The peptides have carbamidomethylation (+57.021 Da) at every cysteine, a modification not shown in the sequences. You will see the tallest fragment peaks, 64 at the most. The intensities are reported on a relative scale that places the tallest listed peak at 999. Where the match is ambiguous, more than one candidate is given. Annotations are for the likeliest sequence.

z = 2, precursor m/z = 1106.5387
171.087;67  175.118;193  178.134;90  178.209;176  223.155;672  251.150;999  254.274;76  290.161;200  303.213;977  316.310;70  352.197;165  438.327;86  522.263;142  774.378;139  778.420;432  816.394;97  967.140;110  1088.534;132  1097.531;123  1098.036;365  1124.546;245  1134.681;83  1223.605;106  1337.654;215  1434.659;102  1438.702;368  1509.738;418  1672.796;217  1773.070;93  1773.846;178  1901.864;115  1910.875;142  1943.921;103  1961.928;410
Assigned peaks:
175.118 y1
223.155 a2
251.150 b2
303.213 y2
352.197 b3
522.263 b5-H2O
774.378 b7
778.420 y6
1088.534 b10
1097.531 precursor-H2O^2
1124.546 y8
1223.605 y9
1337.654 y10
1434.659 b12
1438.702 y11
1509.738 y12
1672.796 y13
1773.846 y14
1943.921 y16-H2O
1961.928 y16
Possible peptides: {"HLTSTYATNVQW(diox)NVFDKR": "strong"}
PTMs: dioxidation on W12 | Formula: C98H146N28O31 | Calculated mass: 2211.0709 Da | Error: -3.6 ppm | Share of listed intensity explained: 78% | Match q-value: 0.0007 | Source protein: SusC-like TonB-dependent receptor (Fjoh_0736, A5FLZ8) | Residues the ladder does not order: H1-L2, Q11-W12, N13-D16

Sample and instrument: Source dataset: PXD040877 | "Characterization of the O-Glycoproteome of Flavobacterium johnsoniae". The sample was obtained from Flavobacterium johnsoniae UW101. Conditions of this sample: strain: UW101; extract: SDS-PAGE gel bands, trypsin digest. Enzymatic digestion was performed using trypsin. Instrument | Orbitrap Fusion Lumos.